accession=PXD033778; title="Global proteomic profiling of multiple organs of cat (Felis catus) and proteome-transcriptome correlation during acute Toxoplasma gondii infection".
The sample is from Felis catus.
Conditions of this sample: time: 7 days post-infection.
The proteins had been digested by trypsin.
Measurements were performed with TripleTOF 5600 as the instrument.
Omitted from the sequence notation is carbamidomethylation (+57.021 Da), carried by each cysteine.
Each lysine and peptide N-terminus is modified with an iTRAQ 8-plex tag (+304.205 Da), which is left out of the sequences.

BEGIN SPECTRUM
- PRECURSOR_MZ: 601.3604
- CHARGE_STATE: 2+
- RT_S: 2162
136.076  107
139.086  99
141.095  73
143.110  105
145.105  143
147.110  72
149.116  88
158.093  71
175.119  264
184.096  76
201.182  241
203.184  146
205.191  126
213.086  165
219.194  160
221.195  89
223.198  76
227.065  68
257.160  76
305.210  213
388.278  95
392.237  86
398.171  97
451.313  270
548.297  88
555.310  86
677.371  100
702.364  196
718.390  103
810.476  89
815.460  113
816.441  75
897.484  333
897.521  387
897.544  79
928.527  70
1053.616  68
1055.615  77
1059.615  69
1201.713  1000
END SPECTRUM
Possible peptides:
1. SYFLIVR (secure)
Modifications: only the fixed ones; Backbone bonds with an ion: 6 of 6; Measured neutral mass: 1200.706 Da; Order not shown by the fragments: none
Peak annotations:
136.08  immonium Y
158.09  y1-NH3
175.12  y1
257.16  y2-NH3
305.21  intact tag
392.24  b1
555.31  b2
702.36  b3
810.48  y6
815.46  b4
928.53  b5
1201.71  prec